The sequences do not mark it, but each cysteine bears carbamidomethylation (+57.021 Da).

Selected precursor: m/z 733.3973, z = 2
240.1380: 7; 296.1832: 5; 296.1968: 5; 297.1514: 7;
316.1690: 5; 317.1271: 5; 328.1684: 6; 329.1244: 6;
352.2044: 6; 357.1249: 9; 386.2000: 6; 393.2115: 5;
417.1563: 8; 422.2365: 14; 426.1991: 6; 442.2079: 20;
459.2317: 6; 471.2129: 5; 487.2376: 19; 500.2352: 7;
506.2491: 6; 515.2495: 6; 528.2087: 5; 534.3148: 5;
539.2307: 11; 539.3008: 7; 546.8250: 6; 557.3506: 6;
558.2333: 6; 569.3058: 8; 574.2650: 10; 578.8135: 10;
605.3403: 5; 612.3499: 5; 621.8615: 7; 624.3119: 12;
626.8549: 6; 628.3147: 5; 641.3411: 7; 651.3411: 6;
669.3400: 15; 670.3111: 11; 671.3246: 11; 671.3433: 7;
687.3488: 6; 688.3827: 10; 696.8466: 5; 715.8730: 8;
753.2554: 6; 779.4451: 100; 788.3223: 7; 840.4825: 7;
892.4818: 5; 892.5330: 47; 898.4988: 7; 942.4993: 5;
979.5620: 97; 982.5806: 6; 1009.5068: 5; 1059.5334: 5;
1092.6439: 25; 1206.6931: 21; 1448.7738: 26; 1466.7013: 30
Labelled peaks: 422.2365: y4, 569.3058: y5, 779.4451: y7, 892.5330: y8, 979.5620: y9, 1092.6439: y10, 546.8250: y10^2, 1206.6931: y11, 487.2376: b5, 574.2650: b6, 687.3488: b7, 357.1249: b4-NH3, 669.3400: b7-H2O, 317.1271: internal-MAN, 386.2000: internal-ANLS
Best candidate: GMANLSLPIFAGFK
Certainty: 75%
Also possible: GMANLSLPLFAGFK, probability 20%
Mass alone cannot separate the I and L versions.
Precursor neutral mass: 1464.780 Da

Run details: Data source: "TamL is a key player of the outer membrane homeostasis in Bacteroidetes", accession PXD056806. Sample origin: Flavobacterium johnsoniae. Conditions of this sample: medium: CYE medium. For digestion, trypsin was used. The instrument was timsTOF Pro.